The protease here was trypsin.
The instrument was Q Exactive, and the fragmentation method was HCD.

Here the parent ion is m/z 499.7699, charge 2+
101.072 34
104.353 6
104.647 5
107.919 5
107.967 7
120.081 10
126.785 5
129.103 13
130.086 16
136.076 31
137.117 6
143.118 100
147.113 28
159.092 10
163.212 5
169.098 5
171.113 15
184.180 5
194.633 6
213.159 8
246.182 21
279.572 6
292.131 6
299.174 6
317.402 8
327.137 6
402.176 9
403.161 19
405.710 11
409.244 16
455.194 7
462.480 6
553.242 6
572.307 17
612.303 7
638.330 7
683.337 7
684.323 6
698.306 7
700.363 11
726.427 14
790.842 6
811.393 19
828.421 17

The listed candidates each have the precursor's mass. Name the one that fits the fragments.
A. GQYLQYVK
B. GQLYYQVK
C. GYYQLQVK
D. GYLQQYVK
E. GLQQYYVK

GLQQYYVK, listed as E.

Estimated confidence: high, 99%
Interpreted peaks:
m/z 147.113: y1
m/z 246.182: y2
m/z 409.244: y3
m/z 572.307: y4
m/z 700.363: y5
m/z 828.421: y6
m/z 171.113: b2
m/z 299.174: b3
m/z 129.103: y1-H2O
m/z 130.086: y1-NH3
m/z 683.337: y5-NH3
m/z 811.393: y6-NH3
m/z 143.118: a2
m/z 292.131: int QY
m/z 455.194: int QYY
m/z 101.072: immonium Q
m/z 136.076: immonium Y